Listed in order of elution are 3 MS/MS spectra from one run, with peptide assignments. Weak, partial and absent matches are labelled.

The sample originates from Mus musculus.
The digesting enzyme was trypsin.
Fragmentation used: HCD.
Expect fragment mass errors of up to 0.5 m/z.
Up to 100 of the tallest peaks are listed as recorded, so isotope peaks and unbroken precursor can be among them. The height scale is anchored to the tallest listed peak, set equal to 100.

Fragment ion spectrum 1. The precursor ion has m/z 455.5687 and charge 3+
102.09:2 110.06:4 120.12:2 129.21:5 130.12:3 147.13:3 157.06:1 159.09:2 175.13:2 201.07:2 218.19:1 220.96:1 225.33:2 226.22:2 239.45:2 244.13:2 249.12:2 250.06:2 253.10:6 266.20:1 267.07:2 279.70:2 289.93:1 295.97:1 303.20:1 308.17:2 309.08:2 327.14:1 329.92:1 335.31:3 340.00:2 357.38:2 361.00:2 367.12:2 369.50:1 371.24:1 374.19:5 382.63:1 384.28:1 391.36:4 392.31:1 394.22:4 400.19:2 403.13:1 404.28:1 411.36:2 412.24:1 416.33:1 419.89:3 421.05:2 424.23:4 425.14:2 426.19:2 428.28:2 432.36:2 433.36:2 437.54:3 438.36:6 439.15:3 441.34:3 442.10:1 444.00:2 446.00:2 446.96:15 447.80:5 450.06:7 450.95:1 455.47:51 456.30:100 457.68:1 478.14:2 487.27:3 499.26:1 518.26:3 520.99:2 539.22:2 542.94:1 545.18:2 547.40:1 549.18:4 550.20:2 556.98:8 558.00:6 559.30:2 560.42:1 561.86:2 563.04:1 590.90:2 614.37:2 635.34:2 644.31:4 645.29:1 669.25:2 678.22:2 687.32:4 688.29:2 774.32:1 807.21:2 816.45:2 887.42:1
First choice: HDPQAEEALAKR (confidence 99%)
Ions assigned:
imm H: 110.06
y1-18: 157.06
y1: 175.13
b2: 253.10
y2: 303.20
y3: 374.19
b7^2: 404.28
b4: 478.14
y4: 487.27
y9-18^2: 499.26
b5: 549.18
b5 M+1: 550.20
y10^2: 556.98
y11^2: 614.37
b6: 678.22
y6: 687.32
y6 M+1: 688.29
b7: 807.21
y7: 816.45
y8: 887.42

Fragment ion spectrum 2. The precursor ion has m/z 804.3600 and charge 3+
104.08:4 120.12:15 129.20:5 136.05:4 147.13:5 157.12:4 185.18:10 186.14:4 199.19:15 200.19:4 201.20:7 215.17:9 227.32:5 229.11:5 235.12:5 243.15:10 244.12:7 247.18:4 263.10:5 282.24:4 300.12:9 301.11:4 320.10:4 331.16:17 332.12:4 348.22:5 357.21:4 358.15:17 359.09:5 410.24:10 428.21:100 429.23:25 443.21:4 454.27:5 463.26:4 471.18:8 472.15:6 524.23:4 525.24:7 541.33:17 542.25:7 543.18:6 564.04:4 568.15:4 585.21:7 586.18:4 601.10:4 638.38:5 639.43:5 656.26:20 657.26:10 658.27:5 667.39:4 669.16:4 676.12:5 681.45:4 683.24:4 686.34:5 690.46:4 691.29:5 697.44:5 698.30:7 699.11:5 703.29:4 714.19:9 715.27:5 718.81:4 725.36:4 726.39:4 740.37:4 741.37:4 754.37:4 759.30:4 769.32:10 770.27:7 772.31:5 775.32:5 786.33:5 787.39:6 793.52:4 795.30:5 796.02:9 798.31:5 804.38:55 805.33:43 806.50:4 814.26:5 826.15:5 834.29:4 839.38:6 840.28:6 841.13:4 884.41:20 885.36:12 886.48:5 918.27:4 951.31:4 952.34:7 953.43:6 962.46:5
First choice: IEDLNEGM[+15.9949]DFDTMDIDLPPSK (confidence 65%); or IEDLNEGMDFDTM[+15.9949]DIDLPPSK (confidence 30%)
These differ only in where the modification sits.
Ions assigned (best match):
imm M: 104.08
imm F: 120.12
y1: 147.13
b2: 243.15
y3: 331.16
b3: 358.15
b3 M+1: 359.09
y4-18: 410.24
y4: 428.21
y4 M+1: 429.23
b4: 471.18
y5: 541.33
y5 M+1: 542.25
b5: 585.21
y6: 656.26
y6 M+1: 657.26
b6: 714.19
b6 M+1: 715.27
y7: 769.32
y8: 884.41
y8 M+1: 885.36
b8: 918.27

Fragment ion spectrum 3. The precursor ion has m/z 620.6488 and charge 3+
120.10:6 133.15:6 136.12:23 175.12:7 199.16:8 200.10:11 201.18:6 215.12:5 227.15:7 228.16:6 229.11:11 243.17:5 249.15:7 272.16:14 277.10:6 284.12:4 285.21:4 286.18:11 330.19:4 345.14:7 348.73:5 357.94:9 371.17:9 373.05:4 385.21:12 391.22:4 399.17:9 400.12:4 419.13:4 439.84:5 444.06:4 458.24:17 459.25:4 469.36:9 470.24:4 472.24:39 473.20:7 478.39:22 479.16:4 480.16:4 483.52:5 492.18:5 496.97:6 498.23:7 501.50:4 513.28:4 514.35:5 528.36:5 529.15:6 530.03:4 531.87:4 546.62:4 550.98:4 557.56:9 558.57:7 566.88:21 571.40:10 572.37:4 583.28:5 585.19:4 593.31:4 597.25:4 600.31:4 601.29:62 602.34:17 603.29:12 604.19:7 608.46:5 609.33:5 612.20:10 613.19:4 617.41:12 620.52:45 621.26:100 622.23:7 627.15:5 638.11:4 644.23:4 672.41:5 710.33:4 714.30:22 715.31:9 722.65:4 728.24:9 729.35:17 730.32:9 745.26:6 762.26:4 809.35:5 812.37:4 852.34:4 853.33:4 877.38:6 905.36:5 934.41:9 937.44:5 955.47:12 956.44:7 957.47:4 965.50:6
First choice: FGPNLDTC[+57.0215]PEGTILGLR (confidence 99%)
Ions assigned:
imm F: 120.10
y1: 175.12
b3-18: 284.12
y5^2: 286.18
y3: 345.14
b4-17: 399.17
y4: 458.24
y4 M+1: 459.25
y9^2: 478.39
b5: 529.15
y5: 571.40
y5 M+1: 572.37
b6: 644.23
y6: 672.41
b7-17: 728.24
y7: 729.35
y7 M+1: 730.32
b7: 745.26
b8: 905.36
y9: 955.47
y9 M+1: 956.44